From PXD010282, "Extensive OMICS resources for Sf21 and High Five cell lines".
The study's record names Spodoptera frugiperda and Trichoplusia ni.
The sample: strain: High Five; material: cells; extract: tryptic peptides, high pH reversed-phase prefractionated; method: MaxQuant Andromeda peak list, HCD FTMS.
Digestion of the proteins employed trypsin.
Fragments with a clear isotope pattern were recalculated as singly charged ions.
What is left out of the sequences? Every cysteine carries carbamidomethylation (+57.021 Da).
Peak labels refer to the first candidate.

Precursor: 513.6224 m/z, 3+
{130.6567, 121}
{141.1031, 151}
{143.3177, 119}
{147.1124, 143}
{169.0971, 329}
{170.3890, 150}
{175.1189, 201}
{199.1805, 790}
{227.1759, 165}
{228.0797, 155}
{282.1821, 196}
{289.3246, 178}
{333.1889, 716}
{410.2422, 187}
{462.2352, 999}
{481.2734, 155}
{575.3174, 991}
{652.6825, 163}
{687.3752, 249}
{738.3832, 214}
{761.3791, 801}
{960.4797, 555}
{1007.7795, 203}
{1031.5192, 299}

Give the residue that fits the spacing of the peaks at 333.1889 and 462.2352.
The gap equals 129.0463 and corresponds to glutamate (E), which has a residue mass of 129.0426.

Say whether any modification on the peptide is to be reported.
Modifications to report: none.

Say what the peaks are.
y1 +R (175.1189), y3 +SA (333.1889), y4 +E (462.2352), y5 +L (575.3174), y7 +GE (761.3791), y10 +GAA (960.4797), y11 +A (1031.5192), b2 +LI (227.1759), a2 (199.1805), int(PA-CO) (141.1031), int(PA) (169.0971), int(IPA) (282.1821), int(PALAG) (410.2422)

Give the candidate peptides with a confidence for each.
LIPALAGAAGELESAR
Confidence: 0.99

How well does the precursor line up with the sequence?
Calculated m/z: 513.6227; error: -0.7 ppm.

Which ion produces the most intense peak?
Identity of m/z 462.2352: y4 - the last 4 residues (ESAR), charge 1+.